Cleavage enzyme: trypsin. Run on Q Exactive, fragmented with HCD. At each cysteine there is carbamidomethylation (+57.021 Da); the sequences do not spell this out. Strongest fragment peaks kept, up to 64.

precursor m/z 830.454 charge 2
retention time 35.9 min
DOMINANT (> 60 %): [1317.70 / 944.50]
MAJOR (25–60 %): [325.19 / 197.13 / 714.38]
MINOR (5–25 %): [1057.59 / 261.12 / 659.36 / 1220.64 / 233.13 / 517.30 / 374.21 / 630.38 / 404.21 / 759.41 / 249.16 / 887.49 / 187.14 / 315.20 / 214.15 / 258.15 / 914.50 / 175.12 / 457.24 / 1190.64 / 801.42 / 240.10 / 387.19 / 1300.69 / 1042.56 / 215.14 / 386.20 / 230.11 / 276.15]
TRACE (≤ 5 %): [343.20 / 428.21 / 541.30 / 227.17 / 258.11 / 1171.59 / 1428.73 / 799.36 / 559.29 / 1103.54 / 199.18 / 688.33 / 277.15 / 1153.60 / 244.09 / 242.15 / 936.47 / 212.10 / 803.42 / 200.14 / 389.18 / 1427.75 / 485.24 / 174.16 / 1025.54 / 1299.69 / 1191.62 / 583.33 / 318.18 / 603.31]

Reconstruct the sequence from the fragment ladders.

The neutral mass is 1658.893 Da for the 2+ precursor at m/z 830.454.

Series: y; read from: C-terminus; start: water plus a proton (19.018):
y2 276.15: +257.13 = tentatively A + W, or E + K, or R + T, order unknown
y3 404.21: +128.06 = Q
y4 517.30: +113.09 = L/I
y5 630.38: +113.08 = L/I
y6 759.41: +129.03 = E
y7 887.49: +128.08 = Q
y8 944.50: +57.01 = G
y9 1057.59: +113.09 = L/I
y10 1220.64: +163.05 = Y
y11 1317.70: +97.06 = P
Step from the last y ion to MH+: 342.20 = an unread stretch

The b ions, taken from the N-terminus, build up from a proton (1.007):
b2 215.14: +214.13 = tentatively L/I + T, order unknown
b3 343.20: +128.06 = Q
b5 603.31: +260.11 = tentatively L/I + M(+15.99), or P + Y, order unknown

That gives {214.13}QPYLGQELLQ{257.13}; these steps do not settle the rest. Read L as L or I.

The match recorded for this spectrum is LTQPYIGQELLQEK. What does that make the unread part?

214.13 = LT (calculated 214.132)
257.13 = EK (calculated 257.138)
Total: 1658.888 Da calculated, 1658.893 Da from the precursor.

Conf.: 99%
Interpreted peaks: a2 (187.14), b2-H2O (197.13), internal LL-CO (199.18), internal TQ-H2O (212.10), internal LQ-CO (214.15), b2 (215.14), internal LL (227.17), internal TQ (230.11), internal PY-CO (233.13), internal QE-H2O (240.10), internal LQ (242.15), internal YI-CO (249.16), internal QE (258.11), y2-H2O (258.15), internal PY (261.12), y2 (276.15), internal YI (277.15), a3 (315.20), b3-H2O (325.19), b3 (343.20), internal PYI (374.21), y3-H2O (386.20), y3-NH3 (387.19), internal QPY (389.18), y3 (404.21), internal IGQE (428.21), y4 (517.30), internal PYIGQ (559.29), b5 (603.31), y5 (630.38), y11²⁺ (659.36), internal PYIGQE (688.33), y12-H2O²⁺ (714.38), y6 (759.41), y7 (887.49), y8 (944.50), y9 (1057.59), y10 (1220.64), y11-H2O (1299.69), y11-NH3 (1300.69), y11 (1317.70), y12-H2O (1427.75), y12-NH3 (1428.73)